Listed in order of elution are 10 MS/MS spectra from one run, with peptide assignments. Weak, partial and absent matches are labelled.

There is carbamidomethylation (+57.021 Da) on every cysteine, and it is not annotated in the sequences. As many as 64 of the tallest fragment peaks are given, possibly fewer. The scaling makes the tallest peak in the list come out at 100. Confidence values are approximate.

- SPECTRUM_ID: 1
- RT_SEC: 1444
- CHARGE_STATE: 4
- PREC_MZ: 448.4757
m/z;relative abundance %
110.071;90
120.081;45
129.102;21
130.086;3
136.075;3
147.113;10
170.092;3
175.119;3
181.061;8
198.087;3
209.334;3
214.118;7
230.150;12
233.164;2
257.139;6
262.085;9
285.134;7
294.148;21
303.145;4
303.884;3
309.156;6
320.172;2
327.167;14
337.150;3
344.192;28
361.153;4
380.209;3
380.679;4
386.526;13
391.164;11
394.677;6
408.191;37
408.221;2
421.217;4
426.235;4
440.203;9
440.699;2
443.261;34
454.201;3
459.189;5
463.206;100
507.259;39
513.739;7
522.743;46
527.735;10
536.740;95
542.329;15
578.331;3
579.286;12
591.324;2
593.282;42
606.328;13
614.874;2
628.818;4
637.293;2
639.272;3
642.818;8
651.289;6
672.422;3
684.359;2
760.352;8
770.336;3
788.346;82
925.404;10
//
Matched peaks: H immonium at 110.07, F immonium at 120.08, y1-H2O at 129.10, y1-NH3 at 130.09, Y immonium at 136.08, y1 at 147.11, int VN at 214.12, y2-CH4SO at 230.15, int HF-CO at 257.14, int NM(+15.99) at 262.09, int HF at 285.13, y2 at 294.15, b2-NH3 at 303.15, b2 at 320.17, y3-CH4SO at 344.19, int VNM(+15.99) at 361.15, y3-NH3 at 391.16, b5++ at 394.68, y3 at 408.19, a3 at 421.22, y4-CH4SO at 443.26, b6-H2O++ at 454.20, b6++ at 463.21, y4 at 507.26, b7-H2O++ at 527.74, b7++ at 536.74, y5-CH4SO at 542.33, b8++ at 593.28, y5 at 606.33, b9++ at 642.82, b4 at 651.29, a5 at 760.35, b5-H2O at 770.34, b5 at 788.35, b6 at 925.40
Match: YREW(+15.99)HHFLVVNM(+15.99)K
Posterior probability: 70%
Neutral mass: 1789.874 Da

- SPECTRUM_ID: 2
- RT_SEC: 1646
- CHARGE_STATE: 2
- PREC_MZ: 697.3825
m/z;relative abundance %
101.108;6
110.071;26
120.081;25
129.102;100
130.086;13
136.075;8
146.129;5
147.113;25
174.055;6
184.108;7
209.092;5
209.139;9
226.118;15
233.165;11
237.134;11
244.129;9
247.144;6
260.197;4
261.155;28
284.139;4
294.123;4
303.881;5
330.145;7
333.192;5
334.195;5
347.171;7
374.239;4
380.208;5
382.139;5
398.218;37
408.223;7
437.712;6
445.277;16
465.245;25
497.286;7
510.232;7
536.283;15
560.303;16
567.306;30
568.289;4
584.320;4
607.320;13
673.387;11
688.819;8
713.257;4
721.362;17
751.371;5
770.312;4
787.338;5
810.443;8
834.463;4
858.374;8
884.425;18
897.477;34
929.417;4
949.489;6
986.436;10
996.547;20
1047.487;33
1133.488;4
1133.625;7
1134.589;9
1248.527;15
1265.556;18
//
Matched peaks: K immonium at 101.11, H immonium at 110.07, F immonium at 120.08, y1-H2O at 129.10, y1-NH3 at 130.09, y1 at 147.11, int HV-CO at 209.14, a2 at 233.17, int HV at 237.13, y2 at 260.20, y3 at 374.24, b3-H2O at 380.21, b3 at 398.22, y4 at 445.28, b4 at 497.29, y5 at 560.30, y10++ at 567.31, b5 at 584.32, y6 at 673.39, y7 at 810.44, b7 at 834.46, y8 at 897.48, b8 at 949.49, y9 at 996.55
Match: FIHVSHLN(+0.98)ANIK
Posterior probability: 99%
Calculated monoisotopic mass: 1392.7514 Da; Matched intensity: 53%; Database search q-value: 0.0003; Source protein: NADH dehydrogenase [ubiquinone] 1 alpha subcomplex subunit 9, mitochondrial (NDUFA9, Q16795); Neutral mass: 1392.750 Da; Order not fixed by the main ion series: F1-I2

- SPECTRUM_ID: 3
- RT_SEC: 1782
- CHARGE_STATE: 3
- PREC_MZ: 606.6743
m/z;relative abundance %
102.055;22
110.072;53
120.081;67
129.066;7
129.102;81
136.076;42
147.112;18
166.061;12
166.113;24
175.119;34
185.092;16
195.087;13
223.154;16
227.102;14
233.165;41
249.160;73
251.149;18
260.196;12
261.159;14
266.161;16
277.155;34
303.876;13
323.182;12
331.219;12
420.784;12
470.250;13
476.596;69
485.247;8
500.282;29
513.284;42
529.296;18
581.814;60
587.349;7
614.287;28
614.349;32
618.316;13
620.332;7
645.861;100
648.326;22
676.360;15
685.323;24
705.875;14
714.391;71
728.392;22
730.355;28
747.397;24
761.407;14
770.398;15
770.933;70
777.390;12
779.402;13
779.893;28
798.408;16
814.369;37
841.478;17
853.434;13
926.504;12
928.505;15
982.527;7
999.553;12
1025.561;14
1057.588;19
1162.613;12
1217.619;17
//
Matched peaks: E immonium at 102.06, H immonium at 110.07, Y immonium at 136.08, y2++ at 166.11, y1 at 175.12, a2 at 249.16, b2 at 277.16, y2 at 331.22, y11+++ at 476.60, y8++ at 500.28, y9++ at 581.81, y10++ at 645.86, y11-NH3++ at 705.88, y11++ at 714.39, y12++ at 770.93, y8-NH3 at 982.53, y8 at 999.55, y9 at 1162.61
Match: YIIHKYPSLELERR picked at isotope +1
Posterior probability: 99%
Calculated monoisotopic mass: 1815.9996 Da; Matched intensity: 44%; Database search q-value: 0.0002; Source protein: Heterochromatin protein 1-binding protein 3 (HP1BP3, Q5SSJ5); Neutral mass: 1817.001 Da (M+1 peak); Order not fixed by the main ion series: Y1-I2, P7-E12

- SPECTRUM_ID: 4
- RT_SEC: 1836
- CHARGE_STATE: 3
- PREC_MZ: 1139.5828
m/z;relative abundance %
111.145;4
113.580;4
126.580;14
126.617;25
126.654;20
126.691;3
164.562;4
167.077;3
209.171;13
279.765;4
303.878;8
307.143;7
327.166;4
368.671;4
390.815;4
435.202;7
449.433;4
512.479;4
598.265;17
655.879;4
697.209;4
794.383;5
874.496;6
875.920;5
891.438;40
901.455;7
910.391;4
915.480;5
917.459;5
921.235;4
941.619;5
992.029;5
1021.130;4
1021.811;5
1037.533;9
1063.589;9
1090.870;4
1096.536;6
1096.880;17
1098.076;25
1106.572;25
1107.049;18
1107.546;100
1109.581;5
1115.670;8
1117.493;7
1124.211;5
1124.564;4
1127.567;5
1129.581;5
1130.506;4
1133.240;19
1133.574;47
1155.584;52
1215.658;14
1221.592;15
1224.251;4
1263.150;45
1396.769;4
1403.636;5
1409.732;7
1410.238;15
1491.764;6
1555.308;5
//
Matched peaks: y2 at 307.14, b4-H2O at 327.17, y4 at 435.20, y5 at 598.27, b13++ at 655.88, y7 at 794.38, y8 at 891.44, b19++ at 992.03, b21++ at 1098.08, y10 at 1106.57, parent-H2O+++ at 1133.24, parent-NH3+++ at 1133.57, b22++ at 1155.58, y11 at 1221.59, b24++ at 1263.15, b27++ at 1409.73, b27++ 13C at 1410.24, b30++ at 1555.31
Match: ASSVVVSGTPIRRPMGQMKPDDSKPPVYGACK picked at isotope +1
Posterior probability: 90%
Calculated monoisotopic mass: 3414.7210 Da; Matched intensity: 45%; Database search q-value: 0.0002; Source protein: Fumarylacetoacetase (FAH, P16930); Neutral mass: 3415.727 Da (M+1 peak); Order not fixed by the main ion series: A1-R13, P14-K19, P20-D21, S23-K24, P26-V27, G29-A30, C31-K32

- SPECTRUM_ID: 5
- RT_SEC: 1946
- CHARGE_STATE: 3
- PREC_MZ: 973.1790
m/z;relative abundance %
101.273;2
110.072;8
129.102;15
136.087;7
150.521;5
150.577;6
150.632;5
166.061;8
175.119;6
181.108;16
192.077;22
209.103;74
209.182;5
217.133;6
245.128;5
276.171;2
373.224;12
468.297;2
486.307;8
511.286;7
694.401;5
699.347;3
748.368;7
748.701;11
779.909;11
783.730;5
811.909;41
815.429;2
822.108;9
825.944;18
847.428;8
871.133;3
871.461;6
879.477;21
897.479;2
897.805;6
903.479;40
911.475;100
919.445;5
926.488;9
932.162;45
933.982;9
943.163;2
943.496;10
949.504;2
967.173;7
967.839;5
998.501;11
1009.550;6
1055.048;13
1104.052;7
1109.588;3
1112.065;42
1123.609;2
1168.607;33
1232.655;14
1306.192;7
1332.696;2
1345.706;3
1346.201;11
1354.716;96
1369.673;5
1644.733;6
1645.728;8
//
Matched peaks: H immonium at 110.07, y1 at 175.12, a2 at 181.11, b2 at 209.10, int PF-CO at 217.13, int PF at 245.13, int FK at 276.17, int PFK at 373.22, int PFKI at 486.31, y9++ at 511.29, b6 at 694.40, y14++ at 825.94, y22+++ at 871.13, y22+++ 13C at 871.46, y23+++ at 903.48, y16++ at 933.98, parent-NH3+++ at 967.17, y17++ at 998.50, y18++ at 1055.05, y19++ at 1112.07, y20++ at 1168.61, y21++ at 1232.66, y22++ at 1306.19, y23-NH3++ at 1346.20, y23++ at 1354.72
Match: AHPFKINLESEPQEFKPIGTAHNRR picked at isotope +1
Posterior probability: 90%
Calculated monoisotopic mass: 2915.5155 Da; Matched intensity: 52%; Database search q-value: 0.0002; Neutral mass: 2916.515 Da (M+1 peak); Order not fixed by the main ion series: A1-H2, S10-E11, P12-K16, P17-R24

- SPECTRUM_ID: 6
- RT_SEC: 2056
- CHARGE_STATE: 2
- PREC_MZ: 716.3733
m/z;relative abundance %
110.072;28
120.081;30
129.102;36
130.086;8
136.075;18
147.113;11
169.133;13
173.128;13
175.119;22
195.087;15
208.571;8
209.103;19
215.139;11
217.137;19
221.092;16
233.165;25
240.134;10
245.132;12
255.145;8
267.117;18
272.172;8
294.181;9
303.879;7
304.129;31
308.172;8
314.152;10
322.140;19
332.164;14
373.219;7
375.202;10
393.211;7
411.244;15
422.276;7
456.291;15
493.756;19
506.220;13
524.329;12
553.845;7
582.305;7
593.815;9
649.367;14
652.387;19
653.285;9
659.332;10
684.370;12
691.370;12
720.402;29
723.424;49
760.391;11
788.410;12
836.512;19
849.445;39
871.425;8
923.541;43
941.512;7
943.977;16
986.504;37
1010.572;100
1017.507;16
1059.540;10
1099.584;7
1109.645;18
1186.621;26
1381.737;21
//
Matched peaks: H immonium at 110.07, Y immonium at 136.08, y1 at 175.12, a2 at 217.14, b2 at 245.13, y2-NH3 at 255.15, y2 at 272.17, b3-H2O at 314.15, b3 at 332.16, y3 at 373.22, y8++ at 493.76, b5 at 582.31, y10++ at 593.82, y5 at 649.37, y11++ at 659.33, y6 at 720.40, y7 at 849.45, y8 at 986.50, y9 at 1099.58, y10 at 1186.62
Match: IMSLHEAYITPR picked at isotope +1
Posterior probability: 90%
Calculated monoisotopic mass: 1429.7388 Da; Matched intensity: 31%; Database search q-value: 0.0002; Source protein: Striated muscle preferentially expressed protein kinase (SPEG, Q15772); Neutral mass: 1430.732 Da (M+1 peak); Order not fixed by the main ion series: Y8-I9

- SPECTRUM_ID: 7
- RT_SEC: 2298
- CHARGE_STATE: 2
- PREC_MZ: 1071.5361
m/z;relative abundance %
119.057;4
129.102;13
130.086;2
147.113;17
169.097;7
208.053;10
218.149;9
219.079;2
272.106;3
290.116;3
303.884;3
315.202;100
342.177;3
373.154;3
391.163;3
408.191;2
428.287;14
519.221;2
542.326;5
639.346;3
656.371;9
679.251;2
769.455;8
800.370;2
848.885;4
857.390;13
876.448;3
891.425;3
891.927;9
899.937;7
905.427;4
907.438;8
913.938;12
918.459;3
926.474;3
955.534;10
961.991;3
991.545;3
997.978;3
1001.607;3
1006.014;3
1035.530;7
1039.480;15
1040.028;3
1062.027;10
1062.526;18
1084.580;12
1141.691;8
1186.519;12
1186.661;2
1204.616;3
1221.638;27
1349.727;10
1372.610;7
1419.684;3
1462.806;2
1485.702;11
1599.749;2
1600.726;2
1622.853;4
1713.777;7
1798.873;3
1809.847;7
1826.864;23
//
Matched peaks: y1-H2O at 129.10, y1-NH3 at 130.09, y1 at 147.11, int PA at 169.10, y2 at 218.15, b2 at 219.08, b3-H2O at 272.11, b3 at 290.12, y3 at 315.20, int LNN at 342.18, b4-H2O at 373.15, b4 at 391.16, y4 at 428.29, b5 at 519.22, y5 at 542.33, y6-NH3 at 639.35, y6 at 656.37, b6 at 679.25, y7 at 769.46, b13++ at 800.37, b14-NH3++ at 848.89, b14++ at 857.39, b15-NH3++ at 905.43, b15++ at 913.94, y15++ at 926.47, y8 at 955.53, y16++ at 961.99, b17++ at 997.98, b9-H2O at 1039.48, parent-H2O++ at 1062.03, parent-NH3++ at 1062.53, y9 at 1084.58, b10 at 1186.52, y10-NH3 at 1204.62, y10 at 1221.64, y11 at 1349.73, b11 at 1372.61, y12 at 1462.81, b12 at 1485.70, b13 at 1599.75, y13 at 1622.85, b14 at 1713.78, a15 at 1798.87, b15-NH3 at 1809.85, b15 at 1826.86
Match: MSATQCLKHEWLNNLPAK picked at isotope +1
Posterior probability: 99%
Calculated monoisotopic mass: 2140.0558 Da; Matched intensity: 84%; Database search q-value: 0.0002; Source protein: Myosin light chain kinase 3 (MYLK3, Q32MK0); Neutral mass: 2141.058 Da (M+1 peak); Order not fixed by the main ion series: M1-S2

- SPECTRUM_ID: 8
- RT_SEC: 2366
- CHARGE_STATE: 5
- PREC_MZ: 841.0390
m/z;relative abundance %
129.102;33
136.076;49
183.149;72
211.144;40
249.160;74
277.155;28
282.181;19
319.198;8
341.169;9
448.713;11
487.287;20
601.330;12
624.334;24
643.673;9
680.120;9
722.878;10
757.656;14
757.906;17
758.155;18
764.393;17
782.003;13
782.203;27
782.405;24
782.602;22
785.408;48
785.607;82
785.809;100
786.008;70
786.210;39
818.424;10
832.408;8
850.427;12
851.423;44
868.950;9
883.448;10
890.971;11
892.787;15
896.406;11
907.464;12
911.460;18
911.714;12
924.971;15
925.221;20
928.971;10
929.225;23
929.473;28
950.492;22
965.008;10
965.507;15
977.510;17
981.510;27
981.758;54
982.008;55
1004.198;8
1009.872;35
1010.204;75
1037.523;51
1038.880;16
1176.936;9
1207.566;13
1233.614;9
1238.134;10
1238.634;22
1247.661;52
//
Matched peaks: y1-H2O at 129.10, Y immonium at 136.08, a2 at 249.16, b2 at 277.16, int PIA at 282.18, y3 at 319.20, b4 at 487.29, y6 at 601.33, y12++ at 624.33, y18+++ at 643.67, y7 at 764.39, y37^5 at 785.41, y37^5 13C at 785.61, y37^5 13C2 at 785.81, y37^5 13C3 at 786.01, y8 at 851.42, y9 at 950.49, y18++ at 965.01, y18++ 13C at 965.51, y27+++ at 977.51, y28+++ at 1009.87, y28+++ 13C at 1010.20, y10 at 1037.52, y29+++ at 1038.88, y23++ at 1238.13, y23++ 13C at 1238.63, y12 at 1247.66
Match: LYPIANGNNQSPVDIKTSETKHDTSLKPISVSYNPATAK picked at isotope +2
Posterior probability: 60%
Not ruled out: LYPIAN(+0.98)GNNQSPVDIKTSETKHDTSLKPISVSYNPATAK picked at isotope +1 (20%)
Neutral mass: 4200.159 Da (M+2 peak)

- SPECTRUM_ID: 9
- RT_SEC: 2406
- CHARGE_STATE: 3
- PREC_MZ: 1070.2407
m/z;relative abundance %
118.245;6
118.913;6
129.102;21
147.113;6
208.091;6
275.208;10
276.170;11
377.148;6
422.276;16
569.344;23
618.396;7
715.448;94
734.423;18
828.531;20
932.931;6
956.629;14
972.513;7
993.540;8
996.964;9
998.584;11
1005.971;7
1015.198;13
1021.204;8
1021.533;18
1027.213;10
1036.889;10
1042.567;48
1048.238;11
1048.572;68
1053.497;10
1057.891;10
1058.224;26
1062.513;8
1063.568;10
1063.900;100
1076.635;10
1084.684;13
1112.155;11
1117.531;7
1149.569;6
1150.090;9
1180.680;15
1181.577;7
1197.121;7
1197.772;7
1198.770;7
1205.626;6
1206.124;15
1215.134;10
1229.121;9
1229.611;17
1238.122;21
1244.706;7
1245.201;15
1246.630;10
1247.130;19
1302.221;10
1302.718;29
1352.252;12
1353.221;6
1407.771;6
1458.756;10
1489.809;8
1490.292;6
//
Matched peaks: y1-H2O at 129.10, y1 at 147.11, y2 at 275.21, int FK at 276.17, b3 at 377.15, y3 at 422.28, int PPVFK at 569.34, y5 at 618.40, y6 at 715.45, y7 at 828.53, b16-H2O++ at 932.93, y8 at 956.63, b17-H2O++ at 996.96, y17++ at 998.58, b17++ at 1005.97, y26+++ at 1027.21, parent-CH4SO+++ at 1048.57, b18-H2O++ at 1053.50, b18++ at 1062.51, parent-H2O+++ at 1063.90, y18++ at 1076.64, y9 at 1084.68, y19++ at 1112.16, b19-H2O++ at 1117.53, y20++ at 1180.68, b20-H2O++ at 1181.58, y10 at 1197.77, y10 13C at 1198.77, b21-H2O++ at 1238.12, y21++ at 1245.20, b21++ at 1247.13, y22++ at 1302.72, y23++ at 1352.25, y24-NH3++ at 1407.77, b25-NH3++ at 1458.76, y25++ at 1489.81
Match: QTM(+15.99)QVDEHARPQ(+0.98)TTLEQLQKLPPVFKK picked at isotope +1
Posterior probability: 50%
Not ruled out: QTM(+15.99)QVDEHARPQTTLEQ(+0.98)LQKLPPVFKK picked at isotope +1 (40%)
Source protein: 3-ketoacyl-CoA thiolase, mitochondrial (ACAA2, P42765); Neutral mass: 3207.700 Da (M+1 peak)

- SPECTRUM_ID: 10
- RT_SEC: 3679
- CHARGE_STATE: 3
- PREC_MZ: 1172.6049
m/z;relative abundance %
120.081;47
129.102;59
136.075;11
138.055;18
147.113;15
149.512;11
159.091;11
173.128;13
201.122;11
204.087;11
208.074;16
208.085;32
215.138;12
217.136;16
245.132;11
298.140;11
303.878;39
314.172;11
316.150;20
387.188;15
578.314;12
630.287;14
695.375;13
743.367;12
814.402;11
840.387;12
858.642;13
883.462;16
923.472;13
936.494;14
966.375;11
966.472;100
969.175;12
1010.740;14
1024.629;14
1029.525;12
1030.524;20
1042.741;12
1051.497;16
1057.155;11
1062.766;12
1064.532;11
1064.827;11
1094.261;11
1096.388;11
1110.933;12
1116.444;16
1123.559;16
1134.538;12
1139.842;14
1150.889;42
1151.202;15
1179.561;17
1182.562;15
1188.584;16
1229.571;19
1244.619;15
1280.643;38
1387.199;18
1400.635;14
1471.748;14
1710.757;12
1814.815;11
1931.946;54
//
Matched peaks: y1-H2O at 129.10, Y immonium at 136.08, y1 at 147.11, W immonium at 159.09, a2 at 173.13, b2 at 201.12, b3-H2O at 298.14, int ALE at 314.17, b3 at 316.15, b4 at 387.19, b6 at 630.29, y6 at 695.38, b7 at 743.37, b8-NH3 at 840.39, y17++ at 966.47, y18++ at 1030.52, y9 at 1123.56, y20-NH3++ at 1179.56, y21++ at 1244.62, y26++ at 1471.75, y17 at 1931.95
Match: VTDAWGLNVALEWKPPQDVGNTELWGYTVQK picked at isotope +1
Posterior probability: 85%
Calculated monoisotopic mass: 3513.7569 Da; Matched intensity: 40%; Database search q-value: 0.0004; Source protein: Myosin-binding protein C, cardiac-type (MYBPC3, Q14896); Neutral mass: 3514.793 Da (M+1 peak); Order not fixed by the main ion series: V1-T2, N8-A10, L11-W13, P15-T22, E23-W25, G26-Q30

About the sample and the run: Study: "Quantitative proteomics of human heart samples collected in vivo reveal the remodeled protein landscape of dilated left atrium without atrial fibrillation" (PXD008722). Source organism: Homo sapiens. Deep label-free proteomics of cardiac biopsies taken during mitral valve surgery from patients with mitral valve regurgitation and dilated left atrium but no atrial fibrillation, comparing right atrium, left atrium and left ventricle. These runs cover only right atrial biopsies from three individuals, each pre-fractionated into 12 high-pH fractions. Sample conditions: material: right atrium biopsy; clinical group: mitral valve regurgitation; fraction: 5. Digestion enzyme: trypsin. Instrument: Q Exactive, HCD.